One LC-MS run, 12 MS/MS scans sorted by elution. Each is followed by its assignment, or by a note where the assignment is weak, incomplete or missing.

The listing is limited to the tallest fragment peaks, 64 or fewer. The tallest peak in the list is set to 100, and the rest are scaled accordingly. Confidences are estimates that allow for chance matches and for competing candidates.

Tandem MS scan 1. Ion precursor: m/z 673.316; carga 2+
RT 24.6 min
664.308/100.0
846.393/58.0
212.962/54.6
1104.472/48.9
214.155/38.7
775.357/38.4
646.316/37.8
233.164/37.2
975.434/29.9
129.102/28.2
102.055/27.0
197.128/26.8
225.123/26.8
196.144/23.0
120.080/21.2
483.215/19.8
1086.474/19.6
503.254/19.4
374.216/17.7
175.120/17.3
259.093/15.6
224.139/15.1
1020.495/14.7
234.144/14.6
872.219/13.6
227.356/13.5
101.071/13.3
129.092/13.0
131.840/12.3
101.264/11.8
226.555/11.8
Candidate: QLEEAEE[Methyl]EAQR
Confidence: 85%
PTMs: methylation on E7; Matched intensity: 65%
Peak assignments:
- 175.120: y1
- 374.216: y3
- 503.254: y4
- 646.316: y5
- 775.357: y6
- 846.393: y7
- 975.434: y8
- 1104.472: y9
- 1086.474: y9-H2O
- 224.139: b2-H2O
- 225.123: b2-NH3
- 483.215: b4-NH3
- 101.071: a1
- 214.155: a2
- 664.308: p-H2O++
- 259.093: internal EE
- 102.055: imm(E)

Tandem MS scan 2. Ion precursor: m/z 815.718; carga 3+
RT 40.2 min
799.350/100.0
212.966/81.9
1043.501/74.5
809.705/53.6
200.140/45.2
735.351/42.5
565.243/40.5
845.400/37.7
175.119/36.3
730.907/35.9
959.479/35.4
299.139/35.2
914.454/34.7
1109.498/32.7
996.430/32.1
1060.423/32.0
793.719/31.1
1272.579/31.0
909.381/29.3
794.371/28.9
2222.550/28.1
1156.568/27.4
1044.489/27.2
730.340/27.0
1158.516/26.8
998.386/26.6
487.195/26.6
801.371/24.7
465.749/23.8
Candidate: KAEASGADALELNLSC[Propionamide]PHGM[Oxidation]GER picked at isotope +2
Confidence: 95%
PTMs: propionamide on C16 and oxidation on M20; Matched intensity: 52%; Source protein: Dihydropyrimidine dehydrogenase [NADP(+)] (DPYD, Q28007)
Peak assignments:
- 175.119: y1
- 565.243: y5
- 799.350: y7
- 487.195: y8++
- 1060.423: y9
- 200.140: b2
- 730.340: b8
- 801.371: b9
- 914.454: b10
- 1043.501: b11
- 1156.568: b12
- 735.351: y7-CH4SO
- 996.430: y9-CH4SO
- 793.719: p-CH4SO+++

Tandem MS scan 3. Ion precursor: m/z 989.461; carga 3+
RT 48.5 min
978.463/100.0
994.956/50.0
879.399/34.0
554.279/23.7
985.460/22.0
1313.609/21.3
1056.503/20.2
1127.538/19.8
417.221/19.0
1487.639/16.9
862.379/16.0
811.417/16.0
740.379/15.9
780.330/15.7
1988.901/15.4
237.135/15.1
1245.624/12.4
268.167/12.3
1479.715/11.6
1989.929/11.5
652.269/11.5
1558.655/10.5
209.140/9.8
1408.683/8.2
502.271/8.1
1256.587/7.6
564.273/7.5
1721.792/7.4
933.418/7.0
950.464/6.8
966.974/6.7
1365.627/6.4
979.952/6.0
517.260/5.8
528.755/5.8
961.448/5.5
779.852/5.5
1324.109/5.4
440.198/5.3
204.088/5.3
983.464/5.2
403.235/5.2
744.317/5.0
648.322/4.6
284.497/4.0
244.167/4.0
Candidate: HVN[Deamidated]GQDQVVPGLYAC[Propionamide]GEAAC[Propionamide]ASVHGANR
Confidence: 85%
Other contenders: HVNGQ[Deamidated]DQVVPGLYAC[Propionamide]GEAAC[Propionamide]ASVHGANR, 10%
These differ only in where the modification sits.
PTMs: deamidation on N3, propionamide on C15 and propionamide on C20; Matched intensity: 86%; Source protein: Succinate dehydrogenase [ubiquinone] flavoprotein subunit, mitochondrial (SDHA, Q2HJI1)
Peak assignments under the best match:
- 417.221: y4
- 554.279: y5
- 740.379: y7
- 811.417: y8
- 985.460: y9
- 1056.503: y10
- 528.755: y10++
- 1127.538: y11
- 564.273: y11++
- 1256.587: y12
- 1313.609: y13
- 1487.639: y14
- 744.317: y14++
- 779.852: y15++
- 1988.901: y19
- 994.956: y19++
- 1365.627: y26++
- 237.135: b2
- 652.269: b6
- 780.330: b7
- 879.399: b8
- 440.198: b8++
- 978.463: b9
- 1245.624: b12
- 1408.683: b13
- 1479.715: b14
- 862.379: b8-NH3
- 961.448: b9-NH3
- 209.140: a2
- 950.464: a9
- 983.464: p-H2O+++
- 268.167: internal PGL

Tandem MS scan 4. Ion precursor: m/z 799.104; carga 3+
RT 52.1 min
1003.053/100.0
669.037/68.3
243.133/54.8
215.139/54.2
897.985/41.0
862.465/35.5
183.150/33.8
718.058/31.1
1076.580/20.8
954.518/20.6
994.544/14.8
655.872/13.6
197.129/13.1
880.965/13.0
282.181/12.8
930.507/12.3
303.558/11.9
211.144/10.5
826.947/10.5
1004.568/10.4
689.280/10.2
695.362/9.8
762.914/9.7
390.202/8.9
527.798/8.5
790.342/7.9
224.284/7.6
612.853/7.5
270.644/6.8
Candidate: ELFPIAAQVDKEHRFPAAQVK picked at isotope +1
Confidence: 90%
PTMs: none; Matched intensity: 82%; Source protein: Short-chain specific acyl-CoA dehydrogenase, mitochondrial (ACADS, Q3ZBF6)
Peak assignments:
- 655.872: y11++
- 762.914: y13++
- 826.947: y14++
- 862.465: y15++
- 897.985: y16++
- 954.518: y17++
- 1003.053: y18++
- 669.037: y18+++
- 1076.580: y19++
- 718.058: y19+++
- 243.133: b2
- 390.202: b3
- 994.544: y18-NH3++
- 215.139: a2
- 183.150: internal PI-CO
- 211.144: internal PI
- 282.181: internal PIA

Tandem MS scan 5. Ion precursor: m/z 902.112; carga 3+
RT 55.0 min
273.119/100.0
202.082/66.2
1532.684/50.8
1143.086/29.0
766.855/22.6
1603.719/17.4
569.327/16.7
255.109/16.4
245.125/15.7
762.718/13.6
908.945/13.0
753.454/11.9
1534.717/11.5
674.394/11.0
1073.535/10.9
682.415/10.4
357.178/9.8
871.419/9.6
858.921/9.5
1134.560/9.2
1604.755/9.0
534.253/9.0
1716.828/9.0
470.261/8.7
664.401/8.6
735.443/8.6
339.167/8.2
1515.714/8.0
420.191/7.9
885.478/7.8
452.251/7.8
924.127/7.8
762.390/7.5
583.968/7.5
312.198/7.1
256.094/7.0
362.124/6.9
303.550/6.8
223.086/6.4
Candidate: NSAFPTGTIVLAPSGW[Dioxidation]TTHSISNGEK
Confidence: 35%
Peak assignments:
- 534.253: y5
- 871.419: y8
- 1073.535: y10
- 1532.684: y14
- 766.855: y14++
- 1603.719: y15
- 1716.828: y16
- 858.921: y16++
- 1143.086: y22++
- 202.082: b2
- 273.119: b3
- 420.191: b4
- 1134.560: y22-NH3++
- 255.109: b3-H2O
- 256.094: b3-NH3
- 245.125: a3
- 357.178: internal PTGT
- 470.261: internal PTGTI
- 569.327: internal PTGTIV

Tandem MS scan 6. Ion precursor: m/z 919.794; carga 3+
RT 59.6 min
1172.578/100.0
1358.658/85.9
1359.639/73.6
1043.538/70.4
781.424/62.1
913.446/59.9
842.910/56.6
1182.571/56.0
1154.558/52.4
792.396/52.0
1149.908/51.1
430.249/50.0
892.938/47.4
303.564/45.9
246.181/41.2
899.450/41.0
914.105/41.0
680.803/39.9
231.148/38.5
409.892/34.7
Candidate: KAFTGYLGTDQSKWEAYDATYLVK picked at isotope +2
Confidence: 90%
PTMs: none; Matched intensity: 58%; Source protein: S-formylglutathione hydrolase (ESD, Q08E20)
Peak assignments:
- 246.181: y2
- 1043.538: y9
- 1172.578: y10
- 1358.658: y11
- 1154.558: y20++
- 781.424: b7
- 1182.571: b11
- 792.396: b14++
- 842.910: y14-NH3++
- 913.446: p-NH3+++

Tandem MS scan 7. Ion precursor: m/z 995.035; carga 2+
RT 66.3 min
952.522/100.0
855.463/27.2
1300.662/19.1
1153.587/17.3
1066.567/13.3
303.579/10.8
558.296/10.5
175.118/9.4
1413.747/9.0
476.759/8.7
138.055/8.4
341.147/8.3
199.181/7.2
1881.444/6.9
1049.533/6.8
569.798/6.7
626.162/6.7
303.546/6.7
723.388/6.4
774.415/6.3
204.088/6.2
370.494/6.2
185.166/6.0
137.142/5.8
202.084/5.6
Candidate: LISNFLFSNPPPAQTSVR picked at isotope +1
Confidence: 90%
PTMs: none; Matched intensity: 70%; Source protein: UBX domain-containing protein 4 (UBXN4, Q3ZBU9)
Peak assignments:
- 175.118: y1
- 855.463: y8
- 952.522: y9
- 476.759: y9++
- 1066.567: y10
- 1153.587: y11
- 1300.662: y12
- 1413.747: y13
- 1049.533: y10-NH3
- 558.296: b5-NH3
- 199.181: a2

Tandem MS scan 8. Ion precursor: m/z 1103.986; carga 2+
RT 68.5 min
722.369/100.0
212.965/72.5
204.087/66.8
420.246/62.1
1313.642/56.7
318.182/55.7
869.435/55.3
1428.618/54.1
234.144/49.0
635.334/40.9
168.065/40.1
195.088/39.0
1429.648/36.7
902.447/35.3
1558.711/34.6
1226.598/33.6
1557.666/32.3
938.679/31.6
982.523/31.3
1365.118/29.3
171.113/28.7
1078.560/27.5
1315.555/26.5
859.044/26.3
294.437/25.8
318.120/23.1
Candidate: GLFSDEEDSEDLFSSQSVSK picked at isotope +1
Confidence: 99%
PTMs: none; Matched intensity: 49%; Source protein: WASH complex subunit 2A (WASHC2A, F1MTG3)
Peak assignments:
- 234.144: y2
- 420.246: y4
- 635.334: y6
- 722.369: y7
- 869.435: y8
- 982.523: y9
- 1226.598: y11
- 1313.642: y12
- 1557.666: y14
- 171.113: b2
- 318.182: b3

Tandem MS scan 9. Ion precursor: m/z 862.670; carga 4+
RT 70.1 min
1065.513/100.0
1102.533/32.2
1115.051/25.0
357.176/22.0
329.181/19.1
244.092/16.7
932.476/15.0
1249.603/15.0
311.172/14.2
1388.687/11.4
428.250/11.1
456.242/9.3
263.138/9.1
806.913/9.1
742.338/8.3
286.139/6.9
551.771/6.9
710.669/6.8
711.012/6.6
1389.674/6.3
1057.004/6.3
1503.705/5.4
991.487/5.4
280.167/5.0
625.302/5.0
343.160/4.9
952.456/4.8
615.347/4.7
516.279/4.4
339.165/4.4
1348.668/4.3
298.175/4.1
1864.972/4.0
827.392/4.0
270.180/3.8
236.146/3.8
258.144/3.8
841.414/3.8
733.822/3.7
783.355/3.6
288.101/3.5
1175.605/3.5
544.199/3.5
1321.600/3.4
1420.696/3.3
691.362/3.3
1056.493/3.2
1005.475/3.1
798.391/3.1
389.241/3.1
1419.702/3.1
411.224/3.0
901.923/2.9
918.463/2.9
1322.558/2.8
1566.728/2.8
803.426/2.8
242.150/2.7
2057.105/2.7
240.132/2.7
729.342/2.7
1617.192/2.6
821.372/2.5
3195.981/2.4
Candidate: YVGGSNDKGLGMGM[Oxidation]TVPISFAVFPSDDGDLQKK picked at isotope +1
Confidence: 50%
Other contenders: YVGGSNDKGLGM[Oxidation]GMTVPISFAVFPSDDGDLQKK picked at isotope +1, 40%
These differ only in where the modification sits.
Peak assignments under the best match:
- 803.426: y7
- 918.463: y8
- 1005.475: y9
- 1102.533: y10
- 551.771: y10++
- 1249.603: y11
- 625.302: y11++
- 1348.668: y12
- 1419.702: y13
- 932.476: y17++
- 263.138: b2
- 821.372: b8
- 991.487: b10
- 733.822: b15-H2O++
- 783.355: b16-H2O++
- 280.167: internal TVP-H2O
- 286.139: internal GDL
- 298.175: internal TVP
- 357.176: internal DLQ
- 516.279: internal PISFA
- 615.347: internal PISFAV
- 1420.696: y13 13C

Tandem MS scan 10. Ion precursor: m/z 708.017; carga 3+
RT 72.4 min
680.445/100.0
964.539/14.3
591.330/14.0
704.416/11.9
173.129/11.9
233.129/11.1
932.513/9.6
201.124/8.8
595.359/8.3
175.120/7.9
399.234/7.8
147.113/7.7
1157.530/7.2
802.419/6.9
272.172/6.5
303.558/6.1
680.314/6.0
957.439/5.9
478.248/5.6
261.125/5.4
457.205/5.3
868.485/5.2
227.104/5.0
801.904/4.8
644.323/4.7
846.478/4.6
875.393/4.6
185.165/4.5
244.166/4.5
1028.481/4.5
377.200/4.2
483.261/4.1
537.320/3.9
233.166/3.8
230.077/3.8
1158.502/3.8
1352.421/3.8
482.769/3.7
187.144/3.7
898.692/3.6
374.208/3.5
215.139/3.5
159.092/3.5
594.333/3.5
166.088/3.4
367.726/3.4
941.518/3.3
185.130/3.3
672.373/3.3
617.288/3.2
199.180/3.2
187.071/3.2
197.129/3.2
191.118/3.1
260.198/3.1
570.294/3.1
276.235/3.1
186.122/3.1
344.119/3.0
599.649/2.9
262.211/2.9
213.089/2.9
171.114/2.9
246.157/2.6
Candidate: FLESHLDDAEPYLLTMAR picked at isotope +1
Confidence: 99%
PTMs: none; Matched intensity: 21%; Source protein: Telomeric repeat-binding factor 2 (TERF2, A0AAA9SI19)
Peak assignments:
- 175.120: y1
- 246.157: y2
- 377.200: y3
- 478.248: y4
- 591.330: y5
- 704.416: y6
- 964.539: y8
- 482.769: y8++
- 957.439: b8
- 1028.481: b9
- 1157.530: b10
- 233.166: a2
- 374.208: internal PYL

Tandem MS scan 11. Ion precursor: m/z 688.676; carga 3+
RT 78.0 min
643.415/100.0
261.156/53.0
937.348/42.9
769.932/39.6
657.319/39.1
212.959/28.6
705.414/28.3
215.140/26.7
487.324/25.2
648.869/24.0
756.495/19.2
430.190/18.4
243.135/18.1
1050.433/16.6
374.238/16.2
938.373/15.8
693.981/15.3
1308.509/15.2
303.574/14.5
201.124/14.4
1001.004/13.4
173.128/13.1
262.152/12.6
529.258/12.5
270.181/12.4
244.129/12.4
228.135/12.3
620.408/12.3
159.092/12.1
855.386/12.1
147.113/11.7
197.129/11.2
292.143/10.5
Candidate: KGDEVQC[Trioxidation]EIEELGVIINK
Confidence: 90%
PTMs: trioxidation on C7; Matched intensity: 62%
Peak assignments:
- 147.113: y1
- 261.156: y2
- 374.238: y3
- 487.324: y4
- 643.415: y6
- 756.495: y7
- 430.190: b4
- 529.258: b5
- 657.319: b6
- 937.348: b8
- 1050.433: b9
- 1308.509: b11
- 244.129: y2-NH3
- 215.140: internal EI-CO
- 228.135: internal VQ
- 243.135: internal EI
- 270.181: internal LGV

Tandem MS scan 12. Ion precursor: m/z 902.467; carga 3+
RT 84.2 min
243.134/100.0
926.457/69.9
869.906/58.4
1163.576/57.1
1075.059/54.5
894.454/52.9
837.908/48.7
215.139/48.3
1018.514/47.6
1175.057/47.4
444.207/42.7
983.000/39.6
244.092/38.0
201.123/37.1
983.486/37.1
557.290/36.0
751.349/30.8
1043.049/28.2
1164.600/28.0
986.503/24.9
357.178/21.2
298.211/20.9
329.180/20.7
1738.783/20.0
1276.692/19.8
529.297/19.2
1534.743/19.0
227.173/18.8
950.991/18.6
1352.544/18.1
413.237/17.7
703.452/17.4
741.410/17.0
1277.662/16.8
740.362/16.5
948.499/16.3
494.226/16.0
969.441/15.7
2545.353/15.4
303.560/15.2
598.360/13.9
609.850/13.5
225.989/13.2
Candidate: none found

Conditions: The analysed material came from Bos taurus. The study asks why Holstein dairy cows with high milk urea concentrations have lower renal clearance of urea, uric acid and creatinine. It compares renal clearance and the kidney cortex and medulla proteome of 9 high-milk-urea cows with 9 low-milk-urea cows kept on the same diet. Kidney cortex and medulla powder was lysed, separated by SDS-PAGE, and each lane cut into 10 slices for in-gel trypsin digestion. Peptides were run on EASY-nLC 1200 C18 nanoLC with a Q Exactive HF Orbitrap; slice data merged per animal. Conditions of this sample: strain: German Holstein; material: kidney cortex and medulla; medium: total mixed ration, 15% crude protein. Peptides were produced with trypsin as the protease. Instrument: Q Exactive HF.